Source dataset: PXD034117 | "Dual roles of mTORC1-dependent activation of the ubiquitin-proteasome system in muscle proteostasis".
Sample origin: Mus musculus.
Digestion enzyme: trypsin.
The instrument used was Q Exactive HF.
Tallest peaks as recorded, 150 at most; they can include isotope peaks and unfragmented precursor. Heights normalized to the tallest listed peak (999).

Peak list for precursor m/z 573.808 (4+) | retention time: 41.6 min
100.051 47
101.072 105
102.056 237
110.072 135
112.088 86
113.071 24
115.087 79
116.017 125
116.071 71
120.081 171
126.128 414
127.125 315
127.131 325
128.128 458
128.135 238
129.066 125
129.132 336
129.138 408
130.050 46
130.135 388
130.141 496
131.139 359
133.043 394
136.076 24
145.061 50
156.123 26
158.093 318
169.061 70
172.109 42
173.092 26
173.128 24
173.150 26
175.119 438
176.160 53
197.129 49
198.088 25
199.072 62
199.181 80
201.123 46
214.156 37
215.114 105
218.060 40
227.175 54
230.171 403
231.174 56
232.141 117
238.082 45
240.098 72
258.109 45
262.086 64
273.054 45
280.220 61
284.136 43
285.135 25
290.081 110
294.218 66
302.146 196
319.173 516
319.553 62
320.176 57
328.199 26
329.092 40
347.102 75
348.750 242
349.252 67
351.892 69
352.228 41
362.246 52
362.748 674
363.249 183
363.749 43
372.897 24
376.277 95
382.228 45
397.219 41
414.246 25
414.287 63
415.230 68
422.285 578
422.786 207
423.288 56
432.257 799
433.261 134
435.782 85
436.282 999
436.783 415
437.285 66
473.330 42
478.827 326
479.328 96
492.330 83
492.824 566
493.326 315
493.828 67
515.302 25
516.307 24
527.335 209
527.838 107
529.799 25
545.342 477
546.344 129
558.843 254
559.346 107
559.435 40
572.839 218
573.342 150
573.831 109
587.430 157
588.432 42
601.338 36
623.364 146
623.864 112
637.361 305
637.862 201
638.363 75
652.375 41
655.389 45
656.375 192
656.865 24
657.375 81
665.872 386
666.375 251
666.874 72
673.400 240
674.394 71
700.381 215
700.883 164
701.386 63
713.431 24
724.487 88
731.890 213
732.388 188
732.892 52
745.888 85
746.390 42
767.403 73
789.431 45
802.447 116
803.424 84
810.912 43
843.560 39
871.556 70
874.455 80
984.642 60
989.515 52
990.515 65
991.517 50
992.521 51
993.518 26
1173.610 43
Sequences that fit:
#1 (+229.16)-K(+229.16)HFIC(+57.02)EGC(+57.02)EQLLSGR	secure, 99%
Molecular formula: C93[13C]8H164N26[15N]2O28S2; Theoretical neutral mass: 2291.1920 Da; Share of listed intensity explained: 71%; Cleavages seen: 14 of 14; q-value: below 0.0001; Precursor neutral mass: 2291.203 Da; Residues the ladder does not order: none
Matched peaks:
mz,ion
175.119,y1
232.141,y2
319.173,y3
432.257,y4
545.342,y5
673.400,y6
802.447,y7
587.430,b1
294.218,b1++
724.487,b2
362.748,b2++
871.556,b3
436.282,b3++
984.642,b4
492.824,b4++
382.228,b5+++
637.361,b6++
665.872,b7++
745.888,b8++
158.093,y1-NH3
215.114,y2-NH3
302.146,y3-NH3
414.246,y4-H2O
415.230,y4-NH3
527.335,y5-H2O
655.389,y6-H2O
656.375,y6-NH3
328.199,y6-H2O++
656.865,b7-H2O++
559.435,a1
843.560,a3
145.061,internal SG
173.128,internal LS-CO
199.181,internal LL-CO
201.123,internal LS
218.060,internal GC(+57.02)
227.175,internal LL
240.098,internal EQ-H2O
258.109,internal EQ
262.086,internal C(+57.02)E-CO
285.135,internal HF
290.081,internal C(+57.02)E
329.092,internal C(+57.02)EG-H2O
347.102,internal C(+57.02)EG
101.072,imm Q
102.056,imm E
110.072,imm H
112.088,imm R-NH3
120.081,imm F
133.043,imm C(cam)
230.171,intact tag
126.128,tag reporter
127.125,tag reporter
127.131,tag reporter
128.128,tag reporter
128.135,tag reporter
129.132,tag reporter
129.138,tag reporter
130.135,tag reporter
130.141,tag reporter
131.139,tag reporter
231.174,intact tag iso1
320.176,y3 iso1
363.249,b2++ iso1
363.749,b2++ iso2
433.261,y4 iso1
436.783,b3++ iso1
437.285,b3++ iso2
493.326,b4++ iso1
493.828,b4++ iso2
546.344,y5 iso1
588.432,b1 iso1
637.862,b6++ iso1
638.363,b6++ iso2
657.375,y6-NH3 iso1
666.375,b7++ iso1
666.874,b7++ iso2
746.390,b8++ iso1